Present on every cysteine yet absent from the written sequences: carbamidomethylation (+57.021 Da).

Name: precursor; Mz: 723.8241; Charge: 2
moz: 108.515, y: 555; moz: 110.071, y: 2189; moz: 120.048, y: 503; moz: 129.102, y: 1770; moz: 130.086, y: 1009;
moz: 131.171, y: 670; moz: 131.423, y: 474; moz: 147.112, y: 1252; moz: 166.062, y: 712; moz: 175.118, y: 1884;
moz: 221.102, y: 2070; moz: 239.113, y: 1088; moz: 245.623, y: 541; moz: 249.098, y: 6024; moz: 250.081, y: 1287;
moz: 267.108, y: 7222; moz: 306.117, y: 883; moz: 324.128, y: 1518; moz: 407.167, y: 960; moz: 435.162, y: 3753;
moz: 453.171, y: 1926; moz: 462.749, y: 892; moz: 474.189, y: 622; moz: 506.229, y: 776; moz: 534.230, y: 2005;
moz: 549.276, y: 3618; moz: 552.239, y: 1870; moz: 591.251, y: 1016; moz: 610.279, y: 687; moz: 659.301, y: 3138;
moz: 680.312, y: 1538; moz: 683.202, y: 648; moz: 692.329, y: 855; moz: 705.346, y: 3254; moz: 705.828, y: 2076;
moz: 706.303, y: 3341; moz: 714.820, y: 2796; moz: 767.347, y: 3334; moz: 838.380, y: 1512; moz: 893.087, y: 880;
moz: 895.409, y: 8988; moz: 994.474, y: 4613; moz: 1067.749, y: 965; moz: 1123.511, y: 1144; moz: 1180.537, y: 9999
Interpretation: EHGEVGASMPYNR
Match confidence: 99%
Next best: none close
Modified residues: none
Calculated monoisotopic mass: 1445.6358 Da
Error: -1.5 ppm
Share of listed intensity explained: 68%
Bond coverage: 8 of 12
Observed mass: 1445.634 Da
Order not fixed by the main ion series: A7-M9, P10-N12
Peak assignments: H immonium (110.07); y1 (175.12); a2 (239.11); b2-18 (249.10); b2 (267.11); b3-18 (306.12); b3 (324.13); b4-18 (435.16); b4 (453.17); b5-18 (534.23); y4 (549.28); b5 (552.24); b6-18 (591.25); y12^2 (659.30); precursor-18^2 (714.82); y7 (838.38); y8 (895.41); y9 (994.47); y10 (1123.51); y11 (1180.54)

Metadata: In terms of species, the sample is from Marchantia polymorpha. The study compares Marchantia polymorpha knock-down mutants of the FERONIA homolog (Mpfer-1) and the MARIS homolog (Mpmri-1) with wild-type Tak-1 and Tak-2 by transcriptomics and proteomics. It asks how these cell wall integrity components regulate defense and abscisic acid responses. Sample conditions: run type: fraction series; material: thallus with rhizoids; pooled conditions: Tak-1, Tak-2, Mpfer-1, Mpmri-1; extract: strong cation exchange fractionation; fraction: SCX fraction 8. enzyme=trypsin. Spectra were acquired by HCD fragmentation; the instrument was Q Exactive Plus.